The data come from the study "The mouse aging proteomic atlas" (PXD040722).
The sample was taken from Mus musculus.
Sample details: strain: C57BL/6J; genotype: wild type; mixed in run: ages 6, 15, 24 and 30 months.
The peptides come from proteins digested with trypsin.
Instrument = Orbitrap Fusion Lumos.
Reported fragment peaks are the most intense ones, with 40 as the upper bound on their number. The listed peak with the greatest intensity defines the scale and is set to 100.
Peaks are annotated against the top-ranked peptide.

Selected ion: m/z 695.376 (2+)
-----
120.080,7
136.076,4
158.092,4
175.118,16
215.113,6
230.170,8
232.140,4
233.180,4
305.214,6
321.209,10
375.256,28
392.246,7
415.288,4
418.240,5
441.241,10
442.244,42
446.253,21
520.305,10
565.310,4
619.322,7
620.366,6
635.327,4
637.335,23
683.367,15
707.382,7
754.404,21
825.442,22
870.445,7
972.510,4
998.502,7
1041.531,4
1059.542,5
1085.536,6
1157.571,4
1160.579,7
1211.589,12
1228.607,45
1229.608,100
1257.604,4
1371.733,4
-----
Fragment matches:
- y1, 175.12
- y2, 232.14
- y4, 418.24
- y5, 565.31
- y7, 707.38
- y8, 870.45
- y9, 998.50
- b1, 392.25
- b2, 520.31
- b3, 683.37
- b4, 754.40
- b5, 825.44
- b6, 972.51
- b7, 1059.54
- y1-17, 158.09
- y2-17, 215.11
- y6-17, 619.32
- b7-18, 1041.53
- imm F, 120.08
- imm Y, 136.08
- intact tag, 305.21
Potential peptides: {"(tmtpro)-SQYAAFSVGR": "99%"}
Modifications: a TMTpro tag on the N-terminus | Elemental formula: C56[13C]7H97N15[15N]2O18 | Share of listed intensity explained: 33% | Bond coverage: 9 of 9 | Organism: Mus musculus